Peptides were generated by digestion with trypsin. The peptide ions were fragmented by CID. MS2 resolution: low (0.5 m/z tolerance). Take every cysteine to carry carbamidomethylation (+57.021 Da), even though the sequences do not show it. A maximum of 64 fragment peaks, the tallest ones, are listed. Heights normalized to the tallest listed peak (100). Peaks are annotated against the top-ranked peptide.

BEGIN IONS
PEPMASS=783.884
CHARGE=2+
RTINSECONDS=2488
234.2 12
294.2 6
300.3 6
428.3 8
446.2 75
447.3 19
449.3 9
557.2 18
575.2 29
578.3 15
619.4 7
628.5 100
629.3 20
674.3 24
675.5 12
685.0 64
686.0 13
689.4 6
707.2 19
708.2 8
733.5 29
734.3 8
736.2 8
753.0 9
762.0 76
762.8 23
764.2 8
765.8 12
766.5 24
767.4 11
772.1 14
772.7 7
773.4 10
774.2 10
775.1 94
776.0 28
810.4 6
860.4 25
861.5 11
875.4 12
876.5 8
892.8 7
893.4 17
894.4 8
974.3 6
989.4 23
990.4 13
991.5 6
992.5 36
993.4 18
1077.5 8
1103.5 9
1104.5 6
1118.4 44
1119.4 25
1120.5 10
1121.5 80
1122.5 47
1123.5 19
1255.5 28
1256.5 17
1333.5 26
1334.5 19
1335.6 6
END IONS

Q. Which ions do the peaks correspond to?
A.
| m/z | ion |
|---|---|
| 234.2 | y2+ |
| 446.2 | y4+ |
| 575.2 | y5+ |
| 674.3 | y6+ |
| 773.4 | y7+ |
| 860.4 | y8+ |
| 989.4 | y9+ |
| 1118.4 | y10+ |
| 1255.5 | y11+ |
| 628.5 | y11++ |
| 685.0 | y12++ |
| 733.5 | y13++ |
| 449.3 | b4+ |
| 578.3 | b5+ |
| 707.2 | b6+ |
| 893.4 | b8+ |
| 992.5 | b9+ |
| 1121.5 | b10+ |
| 1333.5 | b12+ |
| 428.3 | y4-H2O+ |
| 557.2 | y5-H2O+ |
| 619.4 | y11-H2O++ |
| 294.2 | b3-H2O+ |
| 689.4 | b6-H2O+ |
| 875.4 | b8-H2O+ |
| 974.3 | b9-H2O+ |
| 1103.5 | b10-H2O+ |
| 775.1 | precursor-H2O++ |
| 447.3 | y4+ 13C |
| 675.5 | y6+ 13C |
| 708.2 | b6+ 13C |
| 861.5 | y8+ 13C |
| 876.5 | b8-H2O+ 13C |
| 894.4 | b8+ 13C |
| 990.4 | y9+ 13C |
| 993.4 | b9+ 13C |
| 1104.5 | b10-H2O+ 13C |
| 1119.4 | y10+ 13C |
| 1122.5 | b10+ 13C |
| 1256.5 | y11+ 13C |
| 1334.5 | b12+ 13C |

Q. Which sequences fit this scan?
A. TPLHEESVVEPDSK (99%)

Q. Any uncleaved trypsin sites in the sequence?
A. None were missed.